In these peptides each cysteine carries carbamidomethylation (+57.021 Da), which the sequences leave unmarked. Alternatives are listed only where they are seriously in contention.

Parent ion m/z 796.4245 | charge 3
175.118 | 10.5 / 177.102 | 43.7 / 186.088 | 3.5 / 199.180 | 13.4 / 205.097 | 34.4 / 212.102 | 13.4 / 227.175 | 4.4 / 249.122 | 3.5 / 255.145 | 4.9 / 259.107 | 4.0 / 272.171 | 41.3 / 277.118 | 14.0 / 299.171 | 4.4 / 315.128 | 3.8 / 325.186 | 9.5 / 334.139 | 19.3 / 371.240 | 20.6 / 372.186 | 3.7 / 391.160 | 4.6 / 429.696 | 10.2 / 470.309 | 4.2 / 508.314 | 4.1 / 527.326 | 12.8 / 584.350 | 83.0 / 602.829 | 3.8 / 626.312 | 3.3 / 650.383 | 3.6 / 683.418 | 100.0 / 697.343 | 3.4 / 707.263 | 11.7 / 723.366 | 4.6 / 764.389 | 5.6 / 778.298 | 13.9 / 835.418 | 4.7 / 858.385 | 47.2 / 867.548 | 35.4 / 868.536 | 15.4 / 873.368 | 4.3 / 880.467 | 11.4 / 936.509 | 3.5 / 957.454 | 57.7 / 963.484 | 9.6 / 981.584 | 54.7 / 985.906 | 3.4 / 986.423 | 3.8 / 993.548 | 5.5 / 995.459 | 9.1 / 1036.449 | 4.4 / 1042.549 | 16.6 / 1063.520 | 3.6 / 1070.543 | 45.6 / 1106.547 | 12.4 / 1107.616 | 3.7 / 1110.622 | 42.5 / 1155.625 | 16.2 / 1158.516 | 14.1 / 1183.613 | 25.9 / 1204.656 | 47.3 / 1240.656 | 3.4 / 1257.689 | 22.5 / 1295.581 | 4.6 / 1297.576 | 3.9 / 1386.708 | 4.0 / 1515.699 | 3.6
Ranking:
- RLCQNADVIIPNLTEAAFLTK, very likely
Calculated mass: 2386.2679 Da
Precursor mass error: -6.8 ppm
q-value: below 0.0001
Organism: Streptococcus mutans
Fragment matches:
325.186 int IPN
372.186 b6++
429.696 b7++
508.314 y4
602.829 y11++
626.312 int PNLTEA
650.383 y6
858.385 b7
880.467 y8
957.454 b8
993.548 y9
1042.549 a9
1070.543 b9
1107.616 y10
1155.625 a10
1183.613 b10
1204.656 y11
Likely co-fragmented peptide: GFEFENAIVGGVVPR, 2+, precursor 795.92. Ions: y1 175.118, b2 205.097, y2 272.171, b3 334.139, y3 371.240, y4 470.309, y5 527.326, y6 584.350, y7 683.418, y10 981.584, y11 1110.622, y12 1257.689

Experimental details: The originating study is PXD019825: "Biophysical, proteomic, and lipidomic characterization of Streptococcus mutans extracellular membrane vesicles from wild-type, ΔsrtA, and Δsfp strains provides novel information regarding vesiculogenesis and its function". The analysed material came from Streptococcus mutans serotype C. Experimental condition: material: cytoplasmic membrane; medium: Terleckyj defined medium; genotype: sfp deletion. The proteins had been digested by trypsin. Run on Q Exactive HF.